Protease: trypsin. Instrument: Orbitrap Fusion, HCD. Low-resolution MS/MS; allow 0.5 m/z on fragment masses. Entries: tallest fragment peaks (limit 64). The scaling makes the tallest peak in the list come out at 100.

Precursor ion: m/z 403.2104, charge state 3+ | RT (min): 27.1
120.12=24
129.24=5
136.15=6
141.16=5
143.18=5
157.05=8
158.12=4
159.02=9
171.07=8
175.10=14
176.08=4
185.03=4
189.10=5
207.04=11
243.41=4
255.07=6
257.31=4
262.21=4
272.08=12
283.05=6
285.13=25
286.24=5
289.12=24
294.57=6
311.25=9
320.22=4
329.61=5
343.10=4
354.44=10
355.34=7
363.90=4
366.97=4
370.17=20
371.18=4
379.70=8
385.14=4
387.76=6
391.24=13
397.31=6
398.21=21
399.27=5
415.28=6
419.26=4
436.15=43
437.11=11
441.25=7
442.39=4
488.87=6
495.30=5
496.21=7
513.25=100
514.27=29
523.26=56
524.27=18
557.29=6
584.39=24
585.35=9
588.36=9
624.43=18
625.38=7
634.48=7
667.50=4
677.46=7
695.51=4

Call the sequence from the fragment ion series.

Precursor m/z 403.2104, charge 3+, neutral mass 1206.609 Da.

The y series goes from the C-terminus, and its starting value is water plus a proton (19.018):
y1 175.10: +156.08 = R
y2 289.12: +114.02 = N
y3 436.15: +147.03 = F
y4 523.26: +87.11 = S
Final y -> MH+: 684.36 = residues not identified by this step

b series from the N-terminal end, starting value H+ (1.007):
b(n) 285.13: +284.12 = a gap consistent with F + H, or H + M(+15.99), or K/Q + R
b(n) 398.21: +113.08 = L/I
b(n) 513.25: +115.04 = D
b(n) 584.39: +71.14 = A

From b 584.39, y 523.26 and the neutral mass: 100.97 = T

What the steps support is [284.12 Da]LDATSFNR; they leave the rest open. Each L may be isoleucine.

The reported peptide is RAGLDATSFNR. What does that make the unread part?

Gap 284.12 -> RAG (284.160)
Its calculated mass is 1206.611 Da, and the precursor gives 1206.609.

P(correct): 99%
Identified fragments: 513.25 = b5, 523.26 = y4, 436.15 = y3, 514.27 = b5+i, 285.13 = b3, 120.12 = imm F, 289.12 = y2, 584.39 = b6, 398.21 = b4, 524.27 = y4+i, 175.10 = y1, 272.08 = y2-NH3, 437.11 = y3+i, 585.35 = b6+i, 157.05 = y1-H2O, 399.27 = b4+i